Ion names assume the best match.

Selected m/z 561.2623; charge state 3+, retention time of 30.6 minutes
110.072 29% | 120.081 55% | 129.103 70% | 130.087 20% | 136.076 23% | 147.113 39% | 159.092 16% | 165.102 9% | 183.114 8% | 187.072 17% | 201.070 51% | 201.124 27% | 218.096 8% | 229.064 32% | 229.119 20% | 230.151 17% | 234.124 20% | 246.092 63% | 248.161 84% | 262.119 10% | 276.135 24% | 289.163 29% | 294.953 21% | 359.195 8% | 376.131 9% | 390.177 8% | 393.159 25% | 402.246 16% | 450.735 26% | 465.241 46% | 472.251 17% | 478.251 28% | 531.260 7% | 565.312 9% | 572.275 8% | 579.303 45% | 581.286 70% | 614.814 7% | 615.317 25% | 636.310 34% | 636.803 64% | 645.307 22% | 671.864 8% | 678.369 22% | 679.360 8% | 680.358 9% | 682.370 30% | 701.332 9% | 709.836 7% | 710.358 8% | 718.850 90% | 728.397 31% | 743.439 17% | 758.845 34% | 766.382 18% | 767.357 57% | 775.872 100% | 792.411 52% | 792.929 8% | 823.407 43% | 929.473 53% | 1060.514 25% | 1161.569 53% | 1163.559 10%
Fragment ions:
147.113  y1 +K
248.161  y2 +T
478.251  y4 +TE
579.303  y5 +T
678.369  y6 +V
792.411  y7 +N
929.473  y8 +H
465.241  y8++
1060.514  y9 +M
1161.569  y10 +T
581.286  y10++
645.307  y11++ +Q
718.850  y12++ +F
775.872  y13++ +N
246.092  b2 +MN
393.159  b3 +F
129.103  y1-H2O
130.087  y1-NH3
230.151  y2-H2O
359.195  y3-H2O
572.275  y10-H2O++
636.310  y11-H2O++
636.803  y11-NH3++
709.836  y12-H2O++
767.357  y13-NH3++
229.064  b2-NH3
376.131  b3-NH3
218.096  a2
183.114  int. VT-H2O
201.124  int. VT
234.124  int. NF-CO
262.119  int. NF
276.135  int. FQ
390.177  int. NFQ
110.072  immonium H
120.081  immonium F
Putative peptide: MNFQTMHNVTTETK, 99%
Modified residues: none | Calculated mass: 1680.7600 Da

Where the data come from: The sample originates from Homo sapiens. The fragments were produced by HCD.